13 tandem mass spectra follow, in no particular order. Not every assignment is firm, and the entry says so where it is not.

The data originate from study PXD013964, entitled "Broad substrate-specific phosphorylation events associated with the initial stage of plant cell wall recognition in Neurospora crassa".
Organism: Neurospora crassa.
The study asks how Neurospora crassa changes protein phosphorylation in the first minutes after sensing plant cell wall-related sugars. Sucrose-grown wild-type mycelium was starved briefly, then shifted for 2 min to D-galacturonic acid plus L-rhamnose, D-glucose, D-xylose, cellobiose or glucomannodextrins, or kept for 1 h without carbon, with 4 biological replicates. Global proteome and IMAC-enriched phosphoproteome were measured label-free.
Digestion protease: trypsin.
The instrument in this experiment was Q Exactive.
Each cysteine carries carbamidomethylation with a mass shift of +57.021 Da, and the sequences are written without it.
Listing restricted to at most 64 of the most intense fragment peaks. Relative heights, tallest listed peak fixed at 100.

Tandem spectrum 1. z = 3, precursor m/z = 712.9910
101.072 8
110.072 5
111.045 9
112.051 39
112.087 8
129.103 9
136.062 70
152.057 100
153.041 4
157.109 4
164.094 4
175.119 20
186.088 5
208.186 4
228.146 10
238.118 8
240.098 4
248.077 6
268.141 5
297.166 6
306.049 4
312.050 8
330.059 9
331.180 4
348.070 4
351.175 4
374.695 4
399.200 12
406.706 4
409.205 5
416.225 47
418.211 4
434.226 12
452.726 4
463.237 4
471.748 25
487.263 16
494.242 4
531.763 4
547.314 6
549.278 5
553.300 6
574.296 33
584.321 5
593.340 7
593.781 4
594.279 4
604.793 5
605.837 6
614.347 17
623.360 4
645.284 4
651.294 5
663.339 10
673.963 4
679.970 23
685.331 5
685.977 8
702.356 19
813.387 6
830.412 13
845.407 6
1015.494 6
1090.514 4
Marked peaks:
m/z 175.119: y1 +R
m/z 416.225: y4 +PGS
m/z 487.263: y5 +A
m/z 574.296: y6 +S
m/z 702.356: y7 +Q
m/z 830.412: y8 +Q
m/z 1015.494: y10 +GQ
m/z 228.146: b2 +RA
m/z 645.284: b5 +S[Phospho]HL
m/z 157.109: y1-H2O
m/z 399.200: y4-NH3
m/z 685.331: y7-NH3
m/z 813.387: y8-NH3
m/z 406.706: y8-H2O++
m/z 593.781: y12-NH3++
m/z 297.166: b3-H3PO4
m/z 434.226: b4-H3PO4
m/z 547.314: b5-H3PO4
m/z 331.180: b7-H3PO4++
m/z 374.695: b8-H3PO4++
m/z 418.211: b9-H3PO4++
m/z 604.793: b13-H3PO4++
m/z 101.072: imm(Q)
m/z 110.072: imm(H)
m/z 112.087: imm(R-NH3)
m/z 594.279: y12-NH3++ isotope
Possible identities:
1. RAS[Phospho]HLGGSSSTGQQQSAPGSR as its M+1 isotope [0.99]
Intensity explained: 37%

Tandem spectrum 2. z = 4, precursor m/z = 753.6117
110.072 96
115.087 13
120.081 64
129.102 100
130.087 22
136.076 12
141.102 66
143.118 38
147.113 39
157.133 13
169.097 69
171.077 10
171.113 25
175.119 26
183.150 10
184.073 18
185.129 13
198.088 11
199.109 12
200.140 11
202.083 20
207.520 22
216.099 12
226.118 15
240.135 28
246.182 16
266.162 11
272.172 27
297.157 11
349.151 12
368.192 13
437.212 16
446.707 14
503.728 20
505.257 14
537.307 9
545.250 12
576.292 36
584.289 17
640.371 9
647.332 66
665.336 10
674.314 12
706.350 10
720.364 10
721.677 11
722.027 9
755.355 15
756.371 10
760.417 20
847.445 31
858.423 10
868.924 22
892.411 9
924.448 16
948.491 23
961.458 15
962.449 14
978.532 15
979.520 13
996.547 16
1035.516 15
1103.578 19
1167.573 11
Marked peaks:
m/z 147.113: y1 +K
m/z 246.182: y2 +V
m/z 537.307: y5 +GSF
m/z 1167.573: y11
m/z 584.289: y11++
m/z 961.458: y17++
m/z 171.113: b2 +VA
m/z 129.102: y1-H2O
m/z 130.087: y1-NH3
m/z 1103.578: y11-CH4SO
m/z 143.118: a2
m/z 240.135: internal APA
m/z 297.157: internal PAAG
m/z 368.192: internal PAAGA
m/z 110.072: imm(H)
m/z 120.081: imm(F)
m/z 136.076: imm(Y)
Possible identities:
1. VAPAAGAS[Phospho]PSAKPQYTQHPM[Oxidation]SDAIGSFVK as its M+2 isotope [0.50]
2. VAPAAGASPS[Phospho]AKPQYTQHPM[Oxidation]SDAIGSFVK as its M+2 isotope [0.10]
3. another sequence or form [0.40]
The fragments leave the site open.

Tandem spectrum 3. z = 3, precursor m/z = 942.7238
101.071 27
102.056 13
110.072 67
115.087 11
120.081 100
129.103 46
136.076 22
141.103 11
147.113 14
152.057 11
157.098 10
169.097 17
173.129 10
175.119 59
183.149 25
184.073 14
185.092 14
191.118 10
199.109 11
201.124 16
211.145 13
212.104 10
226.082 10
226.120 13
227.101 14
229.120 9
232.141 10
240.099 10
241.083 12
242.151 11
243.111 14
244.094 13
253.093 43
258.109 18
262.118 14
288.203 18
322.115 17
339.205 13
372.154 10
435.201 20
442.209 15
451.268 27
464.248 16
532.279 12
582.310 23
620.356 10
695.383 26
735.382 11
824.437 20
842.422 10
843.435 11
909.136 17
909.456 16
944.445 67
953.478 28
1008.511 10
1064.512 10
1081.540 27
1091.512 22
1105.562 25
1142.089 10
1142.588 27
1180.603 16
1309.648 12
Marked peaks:
m/z 175.119: y1 +R
m/z 288.203: y2 +L
m/z 451.268: y3 +Y
m/z 582.310: y4 +M
m/z 695.383: y5 +L
m/z 824.437: y6 +E
m/z 953.478: y7 +E
m/z 1081.540: y8 +Q
m/z 1180.603: y9 +V
m/z 1309.648: y10 +E
m/z 1064.512: y8-NH3
m/z 372.154: internal NQE
m/z 101.071: imm(Q)
m/z 102.056: imm(E)
m/z 120.081: imm(F)
m/z 136.076: imm(Y)
Possible identities:
1. S[Phospho]DQSDEENAAFNQEVQEELMYLR as its M+1 isotope [0.50]
2. SDQS[Phospho]DEENAAFNQEVQEELMYLR as its M+1 isotope [0.30]
3. another sequence or form [0.20]
The fragments leave the site open.

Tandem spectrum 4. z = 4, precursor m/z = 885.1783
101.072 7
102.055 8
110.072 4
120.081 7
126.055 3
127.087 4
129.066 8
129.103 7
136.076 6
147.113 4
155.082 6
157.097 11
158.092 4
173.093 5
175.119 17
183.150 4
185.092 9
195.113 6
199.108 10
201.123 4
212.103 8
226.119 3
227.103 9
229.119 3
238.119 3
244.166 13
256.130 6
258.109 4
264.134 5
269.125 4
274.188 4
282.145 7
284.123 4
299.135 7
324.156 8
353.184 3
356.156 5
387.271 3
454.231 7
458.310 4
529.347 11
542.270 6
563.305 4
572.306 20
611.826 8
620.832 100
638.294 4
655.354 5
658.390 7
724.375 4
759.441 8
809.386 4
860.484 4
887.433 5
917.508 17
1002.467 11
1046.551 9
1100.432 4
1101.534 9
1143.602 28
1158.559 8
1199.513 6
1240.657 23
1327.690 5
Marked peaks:
m/z 175.119: y1 +R
m/z 274.188: y2 +V
m/z 387.271: y3 +I
m/z 458.310: y4 +A
m/z 529.347: y5 +A
m/z 658.390: y6 +E
m/z 759.441: y7 +T
m/z 860.484: y8 +T
m/z 917.508: y9 +G
m/z 1046.551: y10 +E
m/z 1143.602: y11 +P
m/z 572.306: y11++
m/z 1240.657: y12 +P
m/z 620.832: y12++
m/z 1327.690: y13 +S
m/z 129.066: b2 +GA
m/z 258.109: b3 +E
m/z 542.270: b6 +AGR
m/z 655.354: b7 +I
m/z 1199.513: b11
m/z 158.092: y1-NH3
m/z 563.305: y11-H2O++
m/z 611.826: y12-H2O++
m/z 724.375: b8-H3PO4
m/z 887.433: b9-H3PO4
m/z 1002.467: b10-H3PO4
m/z 1101.534: b11-H3PO4
m/z 1158.559: b12-H3PO4
m/z 101.072: a2
m/z 127.087: internal GP-CO
m/z 129.103: internal VG-CO
m/z 155.082: internal GP
m/z 157.097: internal VG
m/z 173.093: internal TA
m/z 185.092: internal SP
m/z 195.113: internal PP
m/z 199.108: internal PT
m/z 201.123: internal LS
m/z 212.103: internal PN
m/z 227.103: internal PE
m/z 264.134: internal SPP-H2O
m/z 269.125: internal GPN
m/z 282.145: internal SPP
m/z 284.123: internal PEG
m/z 299.135: internal PNS
m/z 324.156: internal PPE
m/z 356.156: internal GPNS
m/z 102.055: imm(E)
m/z 136.076: imm(Y)
Possible identities:
1. GAEAGRIS[Phospho]YDVGPNSPTTATALSPPEGTTEAAIVR as its M+1 isotope [0.95]
2. GAEAGRIS[Phospho]YDVGPN[Deamidated]SPTTATALSPPEGTTEAAIVR [0.05]
A deamidated peptide is hard to tell from a heavier isotope of the unmodified one.
Intensity explained: 87%

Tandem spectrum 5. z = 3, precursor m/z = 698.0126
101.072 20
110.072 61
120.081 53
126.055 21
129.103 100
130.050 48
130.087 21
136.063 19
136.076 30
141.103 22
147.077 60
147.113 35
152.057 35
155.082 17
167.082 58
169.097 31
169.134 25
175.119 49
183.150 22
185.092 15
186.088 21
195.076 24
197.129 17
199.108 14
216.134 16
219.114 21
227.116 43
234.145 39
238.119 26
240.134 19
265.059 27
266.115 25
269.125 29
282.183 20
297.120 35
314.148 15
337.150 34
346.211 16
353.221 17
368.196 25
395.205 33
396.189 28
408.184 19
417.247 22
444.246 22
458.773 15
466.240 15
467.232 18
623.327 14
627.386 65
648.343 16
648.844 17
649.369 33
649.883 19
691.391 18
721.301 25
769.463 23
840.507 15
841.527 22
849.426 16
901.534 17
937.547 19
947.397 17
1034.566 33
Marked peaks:
m/z 147.113: y1 +K
m/z 346.211: y3 +AQ
m/z 417.247: y4 +A
m/z 627.386: y6 +PI
m/z 769.463: y8 +AA
m/z 840.507: y9 +A
m/z 937.547: y10 +P
m/z 186.088: b2 +QG
m/z 314.148: b4 +GA
m/z 129.103: y1-H2O
m/z 130.087: y1-NH3
m/z 297.120: b4-NH3
m/z 395.205: b5-H2O
m/z 396.189: b5-NH3
m/z 466.240: b6-H2O
m/z 467.232: b6-NH3
m/z 101.072: a1
m/z 240.134: internal PAA
m/z 282.183: internal API
m/z 353.221: internal AAPI
m/z 120.081: imm(F)
Possible identities:
1. QGGAVAFAS[Phospho]TPSPAAAPIAAQK as its M+1 isotope [0.65]
2. QGGAVAFASTPS[Phospho]PAAAPIAAQK as its M+1 isotope [0.10]
3. QGGAVAFAST[Phospho]PSPAAAPIAAQK as its M+1 isotope [0.10]
The fragments leave the site open.

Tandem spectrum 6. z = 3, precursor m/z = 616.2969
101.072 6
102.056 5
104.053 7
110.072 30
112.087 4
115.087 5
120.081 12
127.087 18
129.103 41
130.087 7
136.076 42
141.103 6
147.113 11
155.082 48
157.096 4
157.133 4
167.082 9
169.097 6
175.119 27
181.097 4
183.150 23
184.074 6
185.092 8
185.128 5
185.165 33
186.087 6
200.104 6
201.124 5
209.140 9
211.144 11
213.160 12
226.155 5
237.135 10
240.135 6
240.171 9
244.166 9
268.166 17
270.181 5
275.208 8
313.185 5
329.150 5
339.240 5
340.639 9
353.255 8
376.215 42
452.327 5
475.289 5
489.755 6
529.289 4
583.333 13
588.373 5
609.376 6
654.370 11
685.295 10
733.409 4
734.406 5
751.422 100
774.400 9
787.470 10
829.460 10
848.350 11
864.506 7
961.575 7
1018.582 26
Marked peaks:
m/z 147.113: y1 +K
m/z 275.208: y2 +K
m/z 475.289: y4 +AE
m/z 588.373: y5 +L
m/z 787.470: y7 +AQ
m/z 237.135: b2 +HV
m/z 129.103: y1-H2O
m/z 130.087: y1-NH3
m/z 685.295: b6-H2O
m/z 209.140: a2
m/z 101.072: imm(Q)
m/z 102.056: imm(E)
m/z 110.072: imm(H)
m/z 136.076: imm(Y)
Possible identities:
1. HVSYSEY[Phospho]LAQLAEKK as its M+1 isotope [0.50]
2. HVSYS[Phospho]EYLAQLAEKK as its M+1 isotope [0.10]
3. HVS[Phospho]YSEYLAQLAEKK as its M+1 isotope [0.10]
4. another sequence or form [0.30]
The fragments leave the site open.

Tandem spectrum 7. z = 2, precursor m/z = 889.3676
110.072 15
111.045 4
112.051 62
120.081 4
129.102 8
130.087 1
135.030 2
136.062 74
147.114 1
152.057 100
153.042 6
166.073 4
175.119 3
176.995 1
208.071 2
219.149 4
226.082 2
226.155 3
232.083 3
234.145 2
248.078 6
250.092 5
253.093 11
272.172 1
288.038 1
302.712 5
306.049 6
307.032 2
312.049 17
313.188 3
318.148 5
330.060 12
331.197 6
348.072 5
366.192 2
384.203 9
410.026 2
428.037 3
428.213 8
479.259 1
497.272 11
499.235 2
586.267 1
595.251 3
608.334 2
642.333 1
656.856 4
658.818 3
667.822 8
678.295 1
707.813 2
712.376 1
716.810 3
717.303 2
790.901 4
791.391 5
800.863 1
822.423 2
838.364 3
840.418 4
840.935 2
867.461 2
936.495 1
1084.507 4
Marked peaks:
m/z 147.114: y1 +K
m/z 234.145: y2 +S
m/z 331.197: y3 +P
m/z 595.251: y5 +PS[Phospho]
m/z 384.203: b3 +FVH
m/z 499.235: b4 +D
m/z 586.267: b5 +S
m/z 129.102: y1-H2O
m/z 130.087: y1-NH3
m/z 313.188: y3-H2O
m/z 497.272: y5-H3PO4
m/z 678.295: y6-H3PO4
m/z 716.810: y13-H3PO4++
m/z 366.192: b3-H2O
m/z 1084.507: b10-H3PO4
m/z 219.149: a2
m/z 110.072: imm(H)
m/z 120.081: imm(F)
Possible identities:
1. FVHDSSEKAT[Phospho]PS[Phospho]PSK as its M+1 isotope [0.90]
2. FVHDSS[Phospho]EKATPS[Phospho]PSK as its M+1 isotope [0.05]
The fragments leave the site open.
Intensity explained: 17%

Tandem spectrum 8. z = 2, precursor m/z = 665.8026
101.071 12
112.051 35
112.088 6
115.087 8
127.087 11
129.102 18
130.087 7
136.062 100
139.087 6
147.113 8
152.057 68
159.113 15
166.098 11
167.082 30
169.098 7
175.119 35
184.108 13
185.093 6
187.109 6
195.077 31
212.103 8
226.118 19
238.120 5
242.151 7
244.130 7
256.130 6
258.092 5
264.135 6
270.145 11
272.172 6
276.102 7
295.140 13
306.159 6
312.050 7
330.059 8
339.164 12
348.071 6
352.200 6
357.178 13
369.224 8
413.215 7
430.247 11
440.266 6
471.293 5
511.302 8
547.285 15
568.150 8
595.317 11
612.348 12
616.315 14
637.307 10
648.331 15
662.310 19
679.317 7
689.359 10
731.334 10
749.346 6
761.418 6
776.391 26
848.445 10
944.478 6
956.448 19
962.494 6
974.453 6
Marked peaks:
m/z 175.119: y1 +R
m/z 430.247: y4 +PSA
m/z 689.359: y7 +STA
m/z 776.391: y8 +S
m/z 962.494: y10 +SV
m/z 413.215: y4-NH3
m/z 944.478: y10-H2O
m/z 270.145: b3-H3PO4
m/z 357.178: b4-H3PO4
m/z 616.315: parent-H3PO4++
m/z 112.088: imm(R-NH3)
Possible identities:
1. S[Phospho]SLSVSSTAPSAR as its M+1 isotope [0.35]
2. SS[Phospho]LSVSSTAPSAR as its M+1 isotope [0.30]
3. SSLS[Phospho]VSSTAPSAR as its M+1 isotope [0.20]
4. another sequence or form [0.15]
The fragments leave the site open.
Looks chimeric with: SVS[Phospho]ESITPSTSR, charge 2, m/z 665.80; its peaks: b2 187.109, y5 547.285, y6 648.331, y7 761.418, y8 848.445

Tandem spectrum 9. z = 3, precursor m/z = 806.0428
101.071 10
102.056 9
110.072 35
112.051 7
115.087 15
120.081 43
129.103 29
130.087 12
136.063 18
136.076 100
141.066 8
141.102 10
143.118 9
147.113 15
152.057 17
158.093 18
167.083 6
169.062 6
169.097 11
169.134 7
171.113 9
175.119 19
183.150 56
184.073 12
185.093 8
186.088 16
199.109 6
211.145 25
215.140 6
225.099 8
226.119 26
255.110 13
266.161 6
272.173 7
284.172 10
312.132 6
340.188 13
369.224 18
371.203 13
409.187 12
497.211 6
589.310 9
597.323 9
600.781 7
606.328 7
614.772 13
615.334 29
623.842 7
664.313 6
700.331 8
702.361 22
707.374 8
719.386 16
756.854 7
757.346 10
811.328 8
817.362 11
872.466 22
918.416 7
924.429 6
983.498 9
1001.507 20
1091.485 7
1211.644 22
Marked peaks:
m/z 147.113: y1 +K
m/z 284.172: y2 +H
m/z 371.203: y3 +S
m/z 615.334: y5 +PF
m/z 702.361: y6 +S
m/z 872.466: y8 +GL
m/z 1001.507: y9 +E
m/z 1211.644: y11 +PI
m/z 606.328: y11++
m/z 186.088: b2 +NA
m/z 129.103: y1-H2O
m/z 130.087: y1-NH3
m/z 266.161: y2-H2O
m/z 597.323: y5-H2O
m/z 983.498: y9-H2O
m/z 169.062: b2-NH3
m/z 255.110: b3-H3PO4
m/z 312.132: b4-H3PO4
m/z 497.211: b6-H3PO4
m/z 158.093: a2
m/z 143.118: internal GL-CO
m/z 167.083: internal SP-H2O
m/z 171.113: internal GL
m/z 183.150: internal PI-CO
m/z 185.093: internal SP
m/z 211.145: internal PI
m/z 215.140: internal TI
m/z 225.099: internal SH
m/z 340.188: internal PIE
m/z 101.071: imm(Q)
m/z 102.056: imm(E)
m/z 110.072: imm(H)
m/z 120.081: imm(F)
m/z 136.076: imm(Y)
Possible identities:
1. NAS[Phospho]GGQGSSTIYPIEGLSPFSHK as its M+2 isotope [0.70]
2. NASGGQGSS[Phospho]TIYPIEGLSPFSHK as its M+2 isotope [0.10]
3. NASGGQGSST[Phospho]IYPIEGLSPFSHK as its M+2 isotope [0.10]
4. NASGGQGS[Phospho]STIYPIEGLSPFSHK as its M+2 isotope [0.10]
The fragments leave the site open.

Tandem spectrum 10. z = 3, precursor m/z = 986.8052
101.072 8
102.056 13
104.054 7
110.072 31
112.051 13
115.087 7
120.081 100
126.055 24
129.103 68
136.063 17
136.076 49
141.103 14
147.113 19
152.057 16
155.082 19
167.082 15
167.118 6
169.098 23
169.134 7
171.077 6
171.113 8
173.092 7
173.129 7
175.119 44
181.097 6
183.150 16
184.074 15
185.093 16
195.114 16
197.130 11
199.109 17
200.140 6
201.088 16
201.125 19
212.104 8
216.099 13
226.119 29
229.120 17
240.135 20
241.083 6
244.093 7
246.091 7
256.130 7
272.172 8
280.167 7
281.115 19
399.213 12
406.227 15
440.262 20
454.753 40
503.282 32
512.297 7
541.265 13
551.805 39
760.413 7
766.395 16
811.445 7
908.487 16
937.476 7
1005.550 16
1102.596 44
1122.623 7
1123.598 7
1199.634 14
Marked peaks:
m/z 175.119: y1 +R
m/z 811.445: y7
m/z 406.227: y7++
m/z 908.487: y8 +P
m/z 454.753: y8++
m/z 1005.550: y9 +P
m/z 503.282: y9++
m/z 1102.596: y10 +P
m/z 551.805: y10++
m/z 101.072: imm(Q)
m/z 110.072: imm(H)
m/z 136.076: imm(Y)
Possible identities:
1. VDLCDGDS[Phospho]PPKQSYLVPPPPTVTTHR as its M+2 isotope [0.25]
2. VDLCDGDSPPKQS[Phospho]YLVPPPPTVTTHR as its M+2 isotope [0.25]
3. VDLCDGDSPPKQSY[Phospho]LVPPPPTVTTHR as its M+2 isotope [0.10]
4. another sequence or form [0.40]
The fragments leave the site open.

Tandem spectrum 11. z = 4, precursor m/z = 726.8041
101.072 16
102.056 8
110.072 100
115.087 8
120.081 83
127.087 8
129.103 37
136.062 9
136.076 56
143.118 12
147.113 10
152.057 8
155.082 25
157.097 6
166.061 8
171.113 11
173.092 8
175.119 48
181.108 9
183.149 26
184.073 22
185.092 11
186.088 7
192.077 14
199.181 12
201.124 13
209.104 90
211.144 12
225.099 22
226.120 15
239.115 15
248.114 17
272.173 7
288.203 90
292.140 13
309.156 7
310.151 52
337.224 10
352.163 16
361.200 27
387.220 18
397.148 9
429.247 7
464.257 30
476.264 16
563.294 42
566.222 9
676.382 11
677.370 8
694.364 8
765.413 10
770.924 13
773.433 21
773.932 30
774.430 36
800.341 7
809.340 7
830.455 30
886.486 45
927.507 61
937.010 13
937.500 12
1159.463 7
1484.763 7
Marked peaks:
m/z 175.119: y1 +R
m/z 476.264: y4 +GPF
m/z 563.294: y5 +S
m/z 676.382: y6 +L
m/z 773.433: y7 +P
m/z 387.220: y7++
m/z 830.455: y8 +G
m/z 927.507: y9 +P
m/z 464.257: y9++
m/z 225.099: b2 +HS
m/z 397.148: b4 +GD
m/z 566.222: b11-H3PO4++
m/z 110.072: imm(H)
m/z 120.081: imm(F)
m/z 136.076: imm(Y)
m/z 774.430: y7 isotope
Possible identities:
1. HSGDS[Phospho]GRPSTS[Phospho]HSTNSGYPGPLSGPFR as its M+2 isotope [0.10]
2. HSGDS[Phospho]GRPS[Phospho]TSHSTNSGYPGPLSGPFR as its M+2 isotope [0.10]
3. HSGDSGRPS[Phospho]TS[Phospho]HSTNSGYPGPLSGPFR as its M+2 isotope [0.05]
4. HSGDS[Phospho]GRPST[Phospho]SHSTNSGYPGPLSGPFR as its M+2 isotope [0.05]
5. another sequence or form [0.70]
The fragments leave the site open.

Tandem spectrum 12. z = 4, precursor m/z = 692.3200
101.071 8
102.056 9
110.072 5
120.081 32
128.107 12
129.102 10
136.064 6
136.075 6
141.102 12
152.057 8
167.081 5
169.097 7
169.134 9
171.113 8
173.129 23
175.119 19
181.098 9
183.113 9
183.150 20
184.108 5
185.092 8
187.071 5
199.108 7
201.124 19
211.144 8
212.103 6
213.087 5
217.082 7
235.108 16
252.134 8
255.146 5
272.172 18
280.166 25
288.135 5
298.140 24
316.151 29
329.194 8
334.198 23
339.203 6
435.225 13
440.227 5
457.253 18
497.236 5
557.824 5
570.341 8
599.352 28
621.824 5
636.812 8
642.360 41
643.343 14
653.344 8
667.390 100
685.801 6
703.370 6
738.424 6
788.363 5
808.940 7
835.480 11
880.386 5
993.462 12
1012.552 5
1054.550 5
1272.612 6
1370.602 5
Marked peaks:
m/z 175.119: y1 +R
m/z 272.172: y2 +P
m/z 329.194: y3 +G
m/z 457.253: y4 +Q
m/z 570.341: y5 +I
m/z 667.390: y6 +P
m/z 334.198: y6++
m/z 738.424: y7 +A
m/z 835.480: y8 +P
m/z 201.124: b2 +VT
m/z 316.151: b3 +D
m/z 255.146: y2-NH3
m/z 440.227: y4-NH3
m/z 557.824: y11-H3PO4++
m/z 183.113: b2-H2O
m/z 298.140: b3-H2O
m/z 173.129: a2
m/z 141.102: internal PA-CO
m/z 169.097: internal PA
m/z 171.113: internal PT-CO
m/z 181.098: internal PT-H2O
m/z 183.150: internal LP-CO
m/z 199.108: internal PT
m/z 211.144: internal LP
m/z 217.082: internal TD
m/z 339.203: internal PIQ
m/z 101.071: imm(Q)
m/z 102.056: imm(E)
m/z 120.081: imm(F)
Possible identities:
1. VTDFPTEDDRPS[Phospho]LPVT[Phospho]PAPIQGPR as its M+1 isotope [0.60]
2. VTDFPT[Phospho]EDDRPSLPVT[Phospho]PAPIQGPR as its M+1 isotope [0.25]
3. another sequence or form [0.15]
The fragments leave the site open.

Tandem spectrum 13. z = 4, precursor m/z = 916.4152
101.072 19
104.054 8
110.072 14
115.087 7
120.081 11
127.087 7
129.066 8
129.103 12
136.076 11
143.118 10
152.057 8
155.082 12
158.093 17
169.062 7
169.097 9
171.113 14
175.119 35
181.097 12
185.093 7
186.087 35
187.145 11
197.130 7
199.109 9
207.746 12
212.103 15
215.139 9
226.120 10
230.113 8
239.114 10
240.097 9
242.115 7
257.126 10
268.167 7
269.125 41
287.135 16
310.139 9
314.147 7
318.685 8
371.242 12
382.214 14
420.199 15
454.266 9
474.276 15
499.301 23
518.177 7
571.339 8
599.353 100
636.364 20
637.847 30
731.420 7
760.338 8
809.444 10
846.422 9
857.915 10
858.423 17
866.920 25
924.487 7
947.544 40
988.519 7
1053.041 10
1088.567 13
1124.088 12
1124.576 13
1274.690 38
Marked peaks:
m/z 175.119: y1 +R
m/z 371.242: y3 +PV
m/z 499.301: y5 +GA
m/z 636.364: y6 +H
m/z 318.685: y6++
m/z 947.544: y9 +PTL
m/z 474.276: y9++
m/z 1274.690: y12 +PTE
m/z 637.847: y12++
m/z 846.422: y17++
m/z 518.177: b5
m/z 158.093: y1-NH3
m/z 212.103: b3-H3PO4
m/z 420.199: b5-H3PO4
m/z 760.338: b8-H3PO4
m/z 115.087: a2
m/z 226.120: internal GAP
m/z 230.113: internal GTA
m/z 242.115: internal PGS
m/z 268.167: internal APV
m/z 287.135: internal GTAG
m/z 314.147: internal QGQ
m/z 101.072: imm(Q)
m/z 104.054: imm(M)
m/z 110.072: imm(H)
Possible identities:
1. AAS[Phospho]AHPQDSGQGQQQGPGSTGTAGMPTEPTLHGAPVR as its M+1 isotope [0.85]
2. another sequence or form [0.15]
Intensity explained: 42%